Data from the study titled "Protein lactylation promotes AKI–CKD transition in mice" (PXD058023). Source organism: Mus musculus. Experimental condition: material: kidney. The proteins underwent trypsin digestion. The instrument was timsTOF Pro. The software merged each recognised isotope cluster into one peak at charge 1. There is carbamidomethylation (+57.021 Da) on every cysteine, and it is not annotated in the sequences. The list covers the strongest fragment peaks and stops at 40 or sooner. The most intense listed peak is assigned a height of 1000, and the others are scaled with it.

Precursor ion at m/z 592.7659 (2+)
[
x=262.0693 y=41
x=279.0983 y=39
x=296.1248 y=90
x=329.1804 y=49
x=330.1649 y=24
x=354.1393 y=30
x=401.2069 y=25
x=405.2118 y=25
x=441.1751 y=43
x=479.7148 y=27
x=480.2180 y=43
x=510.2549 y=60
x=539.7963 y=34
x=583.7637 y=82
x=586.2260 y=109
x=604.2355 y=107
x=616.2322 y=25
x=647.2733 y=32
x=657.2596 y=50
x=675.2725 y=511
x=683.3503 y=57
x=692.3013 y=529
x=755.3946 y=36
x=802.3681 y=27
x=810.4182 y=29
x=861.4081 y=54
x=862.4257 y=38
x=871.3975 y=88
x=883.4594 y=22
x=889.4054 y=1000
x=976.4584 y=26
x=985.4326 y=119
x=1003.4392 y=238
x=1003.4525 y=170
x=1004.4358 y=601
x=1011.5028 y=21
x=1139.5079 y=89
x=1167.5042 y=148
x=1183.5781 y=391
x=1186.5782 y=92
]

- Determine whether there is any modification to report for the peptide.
  Yes, record hydroxyisobutyrylation on K7.

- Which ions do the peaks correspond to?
  279.0983 = y2-NH3, 296.1248 = y2, 329.1804 = int K[+86.0368]N, 354.1393 = b3, 441.1751 = b4, 510.2549 = y3, 583.7637 = prec-H2O^2, 586.2260 = b5-H2O, 604.2355 = b5, 647.2733 = a6, 657.2596 = b6-H2O, 675.2725 = b6, 861.4081 = a7, 871.3975 = b7-H2O, 889.4054 = b7, 985.4326 = b8-H2O, 1003.4525 = b8

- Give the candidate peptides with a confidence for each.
  SHESYAK[+86.0368]NY (fairly high, 90%)

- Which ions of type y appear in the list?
  y2 and y3.

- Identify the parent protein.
  Sarcosine dehydrogenase, mitochondrial (Sardh, Q99LB7), residues 461 to 469.

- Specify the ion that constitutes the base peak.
  The ion b7 gives the peak at m/z 889.4054; it corresponds to the first 7 residues (SHESYAK), charge 1+.